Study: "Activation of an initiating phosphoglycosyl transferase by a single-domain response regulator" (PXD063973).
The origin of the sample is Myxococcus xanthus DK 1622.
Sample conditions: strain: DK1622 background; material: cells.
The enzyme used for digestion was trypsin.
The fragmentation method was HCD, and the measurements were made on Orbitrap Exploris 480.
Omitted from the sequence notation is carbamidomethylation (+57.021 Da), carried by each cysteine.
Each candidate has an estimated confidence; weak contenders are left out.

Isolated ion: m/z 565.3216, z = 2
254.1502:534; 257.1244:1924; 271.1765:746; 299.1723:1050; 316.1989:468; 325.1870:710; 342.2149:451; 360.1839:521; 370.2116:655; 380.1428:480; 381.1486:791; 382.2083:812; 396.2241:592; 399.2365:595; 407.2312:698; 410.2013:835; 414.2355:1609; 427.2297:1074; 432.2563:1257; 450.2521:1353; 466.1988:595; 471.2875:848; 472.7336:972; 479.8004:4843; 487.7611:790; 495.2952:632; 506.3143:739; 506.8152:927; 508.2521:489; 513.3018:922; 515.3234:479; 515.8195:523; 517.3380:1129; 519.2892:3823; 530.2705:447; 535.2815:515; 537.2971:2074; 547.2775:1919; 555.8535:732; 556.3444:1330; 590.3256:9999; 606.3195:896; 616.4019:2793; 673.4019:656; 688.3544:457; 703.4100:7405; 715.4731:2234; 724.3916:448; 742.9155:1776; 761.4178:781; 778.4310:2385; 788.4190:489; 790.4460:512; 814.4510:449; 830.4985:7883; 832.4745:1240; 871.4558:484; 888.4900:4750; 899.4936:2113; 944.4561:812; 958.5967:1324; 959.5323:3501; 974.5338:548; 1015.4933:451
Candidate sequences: {"GLAGQIASGTVR": "almost certain"}
Modified residues: none
Molecular formula: C47H84N16O16
Precursor mass error: +3.1 ppm
Intensity explained: 40%
Cleavages seen: 7 of 11
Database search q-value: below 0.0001
Neutral mass: 1128.629 Da
Order not fixed by the main ion series: G1-L2, G9-R12
Ions assigned:
432.2563 → y4
519.2892 → y5
590.3256 → y6
703.4100 → y7
888.4900 → y9
959.5323 → y10
299.1723 → b4
427.2297 → b5
407.2312 → y8-H2O++
871.4558 → y9-NH3
410.2013 → b5-NH3
271.1765 → a4
399.2365 → a5
257.1244 → int. AGQ
370.2116 → int. LAGQ